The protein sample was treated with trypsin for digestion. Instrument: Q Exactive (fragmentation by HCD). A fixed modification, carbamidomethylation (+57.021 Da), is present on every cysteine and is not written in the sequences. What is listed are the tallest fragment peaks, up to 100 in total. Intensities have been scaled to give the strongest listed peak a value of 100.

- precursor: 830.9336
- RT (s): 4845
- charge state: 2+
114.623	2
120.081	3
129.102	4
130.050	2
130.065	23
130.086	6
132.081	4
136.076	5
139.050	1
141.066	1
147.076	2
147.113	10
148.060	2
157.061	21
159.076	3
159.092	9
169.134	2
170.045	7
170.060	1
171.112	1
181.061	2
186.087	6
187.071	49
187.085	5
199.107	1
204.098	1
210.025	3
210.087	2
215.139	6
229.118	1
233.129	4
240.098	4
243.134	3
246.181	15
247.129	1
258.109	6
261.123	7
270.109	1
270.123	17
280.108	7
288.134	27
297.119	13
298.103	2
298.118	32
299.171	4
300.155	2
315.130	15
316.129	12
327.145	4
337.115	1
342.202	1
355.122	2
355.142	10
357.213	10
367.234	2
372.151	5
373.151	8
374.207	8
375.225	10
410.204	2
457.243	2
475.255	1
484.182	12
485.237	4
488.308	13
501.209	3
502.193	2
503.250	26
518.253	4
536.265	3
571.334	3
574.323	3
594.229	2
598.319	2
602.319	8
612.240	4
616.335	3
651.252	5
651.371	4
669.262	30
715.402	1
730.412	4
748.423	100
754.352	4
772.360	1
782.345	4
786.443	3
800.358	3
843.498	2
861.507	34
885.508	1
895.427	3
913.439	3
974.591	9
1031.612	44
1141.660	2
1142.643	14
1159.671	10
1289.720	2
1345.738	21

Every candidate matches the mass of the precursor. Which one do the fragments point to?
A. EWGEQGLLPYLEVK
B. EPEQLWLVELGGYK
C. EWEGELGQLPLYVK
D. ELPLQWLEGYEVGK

Option A: EWGEQGLLPYLEVK. Count of matched b and y ions: 16 for A, 1 for B, 6 for C and 2 for D.

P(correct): 0.99
Fragment annotation: {"748.423": "y6", "187.071": "int. GE", "1031.612": "y9", "861.507": "y7", "298.118": "b2-H2O", "669.262": "b6-H2O", "288.134": "a2", "503.250": "int. PYLE", "1345.738": "y12", "315.130": "int. GEQ", "246.181": "y2", "1142.643": "y10-NH3", "488.308": "y4", "297.119": "int. GEQ-H2O", "316.129": "b2", "484.182": "b4-H2O", "357.213": "y3-H2O", "375.225": "y3", "1159.671": "y10", "147.113": "y1", "355.142": "b3-H2O", "159.092": "imm(W)", "974.591": "y8", "374.207": "int. LPY", "602.319": "int. PYLEV", "373.151": "b3", "261.123": "int. PY", "130.086": "y1-NH3", "186.087": "int. QG", "258.109": "int. EQ", "215.139": "int. LE-CO", "136.076": "imm(Y)", "372.151": "int. GEQG", "129.102": "y1-H2O", "782.345": "b7-H2O", "299.171": "int. QGL", "233.129": "int. PY-CO", "612.240": "b5-H2O", "240.098": "int. EQ-H2O", "651.371": "y5", "730.412": "y6-H2O", "159.076": "int. GE-CO", "571.334": "y10-H2O++", "800.358": "b7", "913.439": "b8", "501.209": "int. WGEQ", "895.427": "b8-H2O", "243.134": "int. LE", "843.498": "y7-H2O", "1141.660": "y10-H2O", "502.193": "b4", "342.202": "int. LEV", "772.360": "a7", "171.112": "int. GL", "229.118": "int. EV"}